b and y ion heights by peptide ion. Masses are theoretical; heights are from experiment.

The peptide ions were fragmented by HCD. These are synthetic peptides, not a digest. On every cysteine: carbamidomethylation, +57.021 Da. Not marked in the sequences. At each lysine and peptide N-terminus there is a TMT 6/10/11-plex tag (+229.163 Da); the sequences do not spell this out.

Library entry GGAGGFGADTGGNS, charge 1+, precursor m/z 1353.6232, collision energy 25
287.192/3 b(1)
344.213/4 b(2)
415.250/13 b(3)
472.272/9 b(4)
529.293/9 b(5)
550.210/1 y(6)
676.362/26 b(6)
678.269/2 y(8)
733.383/11 b(7)
804.420/23 b(8)
825.337/2 y(9)
882.359/2 y(10)
919.447/100 b(9)
939.380/6 y(11)
1010.417/2 y(12)
1020.495/17 b(10)
1067.439/5 y(13)
1077.516/10 b(11)
1134.538/9 b(12)
1248.581/24 b(13)

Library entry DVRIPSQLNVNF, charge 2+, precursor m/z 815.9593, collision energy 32
166.086/2 y(1)
280.129/12 y(2)
345.197/18 b(1)
379.198/1 y(3)
444.266/2 b(2)
449.271/2 b(6) 2+
513.301/10 b(7) 2+
569.843/13 b(8) 2+
600.367/8 b(3)
626.864/100 b(9) 2+
676.398/49 b(10) 2+
713.451/7 b(4)
733.420/69 b(11) 2+
897.536/2 b(6)
918.468/3 y(8)
1025.594/5 b(7)
1138.678/7 b(8)
1187.653/3 y(10)
1252.721/14 b(9)
1286.722/19 y(11)
1351.790/6 b(10)

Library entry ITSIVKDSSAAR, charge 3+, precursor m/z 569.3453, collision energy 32
175.119/37 y(1)
246.156/2 y(2)
317.193/3 y(3)
343.254/21 b(1)
404.225/2 y(4)
444.302/5 b(2)
482.275/5 y(7) 2+
491.257/67 y(5)
531.334/10 b(3)
531.809/7 y(8) 2+
550.876/16 b(6) 2+
588.351/5 y(9) 2+
606.284/7 y(6)
608.389/100 b(7) 2+
631.867/12 y(10) 2+
644.418/10 b(4)
651.905/11 b(8) 2+
682.391/58 y(11) 2+
695.421/21 b(9) 2+
730.940/34 b(10) 2+
743.486/3 b(5)
766.458/43 b(11) 2+
963.542/2 y(7)
1363.774/1 y(11)

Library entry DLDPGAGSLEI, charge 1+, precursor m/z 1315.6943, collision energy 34
345.197/15 b(1)
458.281/8 b(2)
573.308/100 b(3)
670.361/2 b(4)
727.382/6 b(5)
743.393/12 y(8)
798.419/7 b(6)
855.441/4 b(7)
942.473/5 b(8)
1055.557/3 b(9)
1184.600/5 b(10)

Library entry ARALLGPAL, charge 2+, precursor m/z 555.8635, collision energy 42
132.102/14 y(1)
203.139/16 y(2)
300.192/47 y(3)
301.207/12 b(1)
321.218/32 b(4) 2+
357.213/20 y(4)
377.760/25 b(5) 2+
405.763/5 y(8) 2+
406.271/82 b(6) 2+
454.798/100 b(7) 2+
457.308/14 b(2)
470.297/2 y(5)
490.316/32 b(8) 2+
528.346/14 b(3)
641.430/28 b(4)
654.419/4 y(7)
754.514/20 b(5)
810.520/7 y(8)
811.535/73 b(6)
908.588/2 b(7)
979.625/5 b(8)

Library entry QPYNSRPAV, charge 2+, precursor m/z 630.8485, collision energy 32
189.123/2 y(2)
286.176/23 y(3)
358.229/100 b(1)
442.277/1 y(4)
452.238/2 y(8) 2+
488.264/58 b(6) 2+
529.309/2 y(5)
536.790/2 b(7) 2+
572.309/7 b(8) 2+
618.345/7 b(3)
643.352/3 y(6)
732.388/7 b(4)
806.416/2 y(7)
819.420/5 b(5)
903.468/76 y(8)
975.521/2 b(6)

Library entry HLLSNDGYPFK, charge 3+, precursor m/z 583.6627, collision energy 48
184.118/3 b(1) 2+
240.660/4 b(2) 2+
297.202/2 b(3) 2+
310.702/4 y(3) 2+
340.718/3 b(4) 2+
367.229/100 b(1)
376.276/49 y(1)
455.253/1 b(6) 2+
480.313/66 b(2)
523.344/53 y(2)
593.397/16 b(3)
620.397/35 y(3)
680.429/4 b(4)
794.472/3 b(5)
909.499/6 b(6)
966.521/3 b(7)

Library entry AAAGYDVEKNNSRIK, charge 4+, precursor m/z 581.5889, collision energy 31
301.207/3 b(1)
366.750/2 y(4) 2+
372.244/3 b(2)
376.276/8 y(1)
439.950/17 y(7) 3+
443.282/3 b(3)
489.360/6 y(2)
500.303/5 b(4)
515.987/100 y(9) 3+
554.330/2 y(10) 3+
612.332/6 b(13) 3+
627.691/2 y(12) 3+
651.370/2 y(13) 3+
663.366/2 b(5)
675.049/6 y(14) 3+
778.393/16 b(6)
1006.504/2 b(8)

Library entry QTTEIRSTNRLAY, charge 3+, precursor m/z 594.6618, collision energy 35
182.081/50 y(1)
253.118/19 y(2)
358.229/9 b(1)
459.276/6 b(2)
479.780/6 b(6) 2+
522.303/3 y(4)
547.309/100 y(9) 2+
560.324/16 b(3)
573.819/9 b(8) 2+
630.841/6 b(9) 2+
636.346/3 y(5)
689.367/53 b(4)
708.891/28 b(10) 2+
712.878/6 y(12) 2+
737.394/6 y(6)
765.433/12 b(11) 2+
800.952/6 b(12) 2+
802.451/6 b(5)
824.426/16 y(7)

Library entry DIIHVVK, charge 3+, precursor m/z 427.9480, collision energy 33
287.710/1 y(3) 2+
345.197/11 b(1)
354.716/65 b(4) 2+
356.239/13 y(4) 2+
376.276/30 y(1)
404.250/8 b(5) 2+
458.281/40 b(2)
469.323/1 y(6) 2+
475.344/100 y(2)
571.365/100 b(3)
574.413/45 y(3)
708.424/10 b(4)
711.471/4 y(4)

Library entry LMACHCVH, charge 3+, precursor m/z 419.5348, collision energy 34
156.077/100 y(1)
255.145/11 y(2)
276.621/22 y(4) 2+
343.254/59 b(1)
356.636/3 y(5) 2+
415.176/27 y(3)
421.714/9 b(5) 2+
474.295/77 b(2)
501.730/9 b(6) 2+
545.332/56 b(3)
552.235/16 y(4)
705.363/28 b(4)
712.265/3 y(5)
783.302/3 y(6)
842.421/4 b(5)

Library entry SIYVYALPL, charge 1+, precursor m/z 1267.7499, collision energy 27
229.155/6 y(2)
342.239/2 y(3)
430.286/16 b(2)
593.350/34 b(3)
692.418/57 b(4)
855.481/41 b(5)
926.518/100 b(6)
1039.603/95 b(7)